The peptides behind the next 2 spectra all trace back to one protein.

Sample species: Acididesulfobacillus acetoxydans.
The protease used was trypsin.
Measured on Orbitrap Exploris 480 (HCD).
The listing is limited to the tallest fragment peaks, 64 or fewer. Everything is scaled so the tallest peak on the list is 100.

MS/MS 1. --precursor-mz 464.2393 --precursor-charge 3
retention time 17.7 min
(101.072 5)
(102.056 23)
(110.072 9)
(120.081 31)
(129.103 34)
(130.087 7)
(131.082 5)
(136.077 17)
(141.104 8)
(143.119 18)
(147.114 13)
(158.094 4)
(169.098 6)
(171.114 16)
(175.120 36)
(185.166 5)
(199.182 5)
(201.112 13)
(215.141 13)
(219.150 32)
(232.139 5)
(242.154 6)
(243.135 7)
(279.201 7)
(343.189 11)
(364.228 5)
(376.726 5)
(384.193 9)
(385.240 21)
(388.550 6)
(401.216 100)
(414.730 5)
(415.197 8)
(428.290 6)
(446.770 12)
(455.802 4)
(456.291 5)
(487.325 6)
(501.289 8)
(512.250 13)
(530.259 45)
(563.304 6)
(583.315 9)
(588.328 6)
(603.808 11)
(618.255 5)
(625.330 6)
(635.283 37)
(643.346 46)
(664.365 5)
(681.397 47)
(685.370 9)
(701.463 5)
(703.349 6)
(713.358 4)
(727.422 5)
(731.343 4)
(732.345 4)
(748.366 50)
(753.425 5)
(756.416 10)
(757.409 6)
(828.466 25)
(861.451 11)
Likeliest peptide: KNGDYGLLEPER
Match probability: 0.99
Fragment annotation: 175.120 is y1; 401.216 is y3; 201.112 is y3²⁺; 530.259 is y4; 643.346 is y5; 415.197 is b4; 635.283 is b6; 748.366 is b7; 861.451 is b8; 158.094 is y1-NH3; 384.193 is y3-NH3; 512.250 is y4-H2O; 625.330 is y5-H2O; 618.255 is b6-NH3; 731.343 is b7-NH3; 143.119 is internal GL-CO; 171.114 is internal GL; 215.141 is internal LE-CO; 243.135 is internal LE; 102.056 is immonium E; 136.077 is immonium Y

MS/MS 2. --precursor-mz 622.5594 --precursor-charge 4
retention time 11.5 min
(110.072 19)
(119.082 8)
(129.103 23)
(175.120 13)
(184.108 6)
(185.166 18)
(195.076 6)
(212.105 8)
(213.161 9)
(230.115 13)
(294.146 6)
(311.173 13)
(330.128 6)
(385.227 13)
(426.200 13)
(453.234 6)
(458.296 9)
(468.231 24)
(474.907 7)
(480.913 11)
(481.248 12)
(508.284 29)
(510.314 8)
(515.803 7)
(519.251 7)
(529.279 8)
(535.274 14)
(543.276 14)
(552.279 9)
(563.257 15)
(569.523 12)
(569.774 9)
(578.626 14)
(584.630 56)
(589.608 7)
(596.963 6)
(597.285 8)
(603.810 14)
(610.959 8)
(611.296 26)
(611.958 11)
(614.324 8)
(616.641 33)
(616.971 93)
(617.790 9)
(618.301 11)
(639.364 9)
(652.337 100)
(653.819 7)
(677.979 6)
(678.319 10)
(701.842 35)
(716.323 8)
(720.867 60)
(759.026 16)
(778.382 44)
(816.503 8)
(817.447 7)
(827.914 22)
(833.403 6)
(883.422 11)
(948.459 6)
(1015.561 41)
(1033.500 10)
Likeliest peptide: VLKDHEPEHPAAEEEHEHVVR
Match probability: 0.99
Fragment annotation: 175.120 is y1; 510.314 is y4; 639.364 is y5; 453.234 is y7²⁺; 617.790 is y10²⁺; 701.842 is y12²⁺; 468.231 is y12³⁺; 883.422 is y15²⁺; 677.979 is y17³⁺; 716.323 is y18³⁺; 759.026 is y19³⁺; 569.523 is y19⁴⁺; 213.161 is b2; 543.276 is b9²⁺; 311.173 is y5-H2O²⁺; 185.166 is a2; 618.301 is precursor-NH3⁴⁺; 110.072 is immonium H; 569.774 is y19⁴⁺+i; 678.319 is y17³⁺+i

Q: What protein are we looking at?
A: Ribosome hibernation promoting factor (hpf, A0A8S0XUT2).

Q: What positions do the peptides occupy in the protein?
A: VLKDHEPEHPAAEEEHEHVVR (100-120), KNGDYGLLEPER (163-174).

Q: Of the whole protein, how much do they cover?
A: 19% of the sequence (33 out of 174 residues).